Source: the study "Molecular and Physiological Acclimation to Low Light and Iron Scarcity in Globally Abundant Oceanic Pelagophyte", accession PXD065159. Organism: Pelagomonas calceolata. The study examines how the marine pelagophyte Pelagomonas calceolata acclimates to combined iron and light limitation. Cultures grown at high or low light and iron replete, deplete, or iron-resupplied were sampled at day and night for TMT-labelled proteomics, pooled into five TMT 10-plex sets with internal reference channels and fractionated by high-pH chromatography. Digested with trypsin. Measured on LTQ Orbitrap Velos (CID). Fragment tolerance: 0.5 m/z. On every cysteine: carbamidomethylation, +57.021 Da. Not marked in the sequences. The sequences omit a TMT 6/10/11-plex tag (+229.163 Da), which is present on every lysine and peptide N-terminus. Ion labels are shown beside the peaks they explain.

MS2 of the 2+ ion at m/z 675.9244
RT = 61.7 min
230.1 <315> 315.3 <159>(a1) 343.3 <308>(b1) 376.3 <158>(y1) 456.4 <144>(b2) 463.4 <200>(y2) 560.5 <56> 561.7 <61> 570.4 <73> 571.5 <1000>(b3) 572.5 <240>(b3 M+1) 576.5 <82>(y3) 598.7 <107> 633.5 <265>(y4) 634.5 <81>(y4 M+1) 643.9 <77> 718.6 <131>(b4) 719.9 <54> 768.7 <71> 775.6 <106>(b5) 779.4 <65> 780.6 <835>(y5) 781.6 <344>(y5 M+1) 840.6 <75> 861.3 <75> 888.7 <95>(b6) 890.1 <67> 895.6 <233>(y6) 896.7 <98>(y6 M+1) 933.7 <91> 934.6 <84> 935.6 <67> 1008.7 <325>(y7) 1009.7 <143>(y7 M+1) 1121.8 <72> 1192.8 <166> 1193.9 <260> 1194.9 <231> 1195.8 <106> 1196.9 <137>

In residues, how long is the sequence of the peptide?
It has 8 residues.

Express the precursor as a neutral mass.
1349.834 Da [(m/z − 1.00728) × 2].

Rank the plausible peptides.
{"LIDFGLSK": "very likely", "IIDFGLSK": "long shot"}
These differ only by I and L, which have the same mass.

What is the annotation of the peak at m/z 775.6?
Assignment for m/z 775.6: b5, i.e. the first 5 residues (LIDFG), charge 1+.

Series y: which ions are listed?
y1, y2, y3, y4, y5, y6 and y7.

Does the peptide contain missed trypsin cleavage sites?
The peptide contains none.